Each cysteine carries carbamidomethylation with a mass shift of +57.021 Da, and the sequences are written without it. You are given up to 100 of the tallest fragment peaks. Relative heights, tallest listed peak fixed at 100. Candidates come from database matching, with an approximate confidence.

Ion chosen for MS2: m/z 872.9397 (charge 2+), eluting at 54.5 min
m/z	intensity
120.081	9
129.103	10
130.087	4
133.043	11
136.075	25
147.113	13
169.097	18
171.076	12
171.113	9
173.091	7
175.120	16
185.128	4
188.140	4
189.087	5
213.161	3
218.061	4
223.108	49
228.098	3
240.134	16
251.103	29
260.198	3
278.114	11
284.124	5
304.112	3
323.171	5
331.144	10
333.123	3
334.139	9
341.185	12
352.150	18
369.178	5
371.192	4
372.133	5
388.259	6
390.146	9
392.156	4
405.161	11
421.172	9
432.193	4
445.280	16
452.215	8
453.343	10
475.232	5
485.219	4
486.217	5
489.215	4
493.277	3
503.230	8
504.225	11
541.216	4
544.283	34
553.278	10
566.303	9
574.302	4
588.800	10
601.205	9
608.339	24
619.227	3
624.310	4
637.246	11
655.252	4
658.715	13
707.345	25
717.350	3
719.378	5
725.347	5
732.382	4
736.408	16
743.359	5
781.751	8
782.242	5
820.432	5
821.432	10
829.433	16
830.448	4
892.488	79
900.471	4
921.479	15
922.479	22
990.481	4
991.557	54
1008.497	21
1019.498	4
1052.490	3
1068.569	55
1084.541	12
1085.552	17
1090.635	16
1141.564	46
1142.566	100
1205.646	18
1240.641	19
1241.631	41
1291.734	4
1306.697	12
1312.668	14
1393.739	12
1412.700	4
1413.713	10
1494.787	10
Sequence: SYTSTDVVGVQYGGALK (99%)
Mass error: -1.8 ppm; Matched intensity: 38%; Backbone bonds with an ion: 14 of 16; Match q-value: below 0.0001; Protein match: Glycerol-3-phosphate dehydrogenase [NAD(P)+] (gpsA, Q1DCL2); Location: 175-191; Observed mass: 1743.865 Da
Fragment matches: 129.103 [y1-H2O]; 130.087 [y1-NH3]; 136.075 [immonium Y]; 147.113 [y1]; 223.108 [a2]; 251.103 [b2]; 260.198 [y2]; 278.114 [int. YGG]; 304.112 [int. STD]; 334.139 [b3-H2O]; 352.150 [b3]; 371.192 [int. DVVG]; 388.259 [y4]; 405.161 [int. TSTD]; 421.172 [b4-H2O]; 445.280 [y5]; 608.339 [y6]; 637.246 [b6-H2O]; 655.252 [b6]; 719.378 [y7-NH3]; 736.408 [y7]; 820.432 [y16-H2O++]; 829.433 [y16++]; 892.488 [y9]; 991.557 [y10]; 1090.635 [y11]; 1205.646 [y12]; 1306.697 [y13]; 1393.739 [y14]; 1494.787 [y15]
Probable second peptide in the scan: LGCTAVGYTIYPGSGAR, charge 2, m/z 871.93; its peaks: 171.113 [b2]; 175.120 [y1]; 331.144 [b3]; 432.193 [b4]; 503.230 [b5]; 544.283 [y6]; 707.345 [y7]; 921.479 [y9]; 1084.541 [y10]; 1141.564 [y11]; 1240.641 [y12]

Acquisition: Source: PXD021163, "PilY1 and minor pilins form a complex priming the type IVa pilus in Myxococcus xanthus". Species: Myxococcus xanthus DK 1622. Conditions of this sample: strain: DK1622 derivative. The digestion used trypsin. Instrument for these spectra: Q Exactive.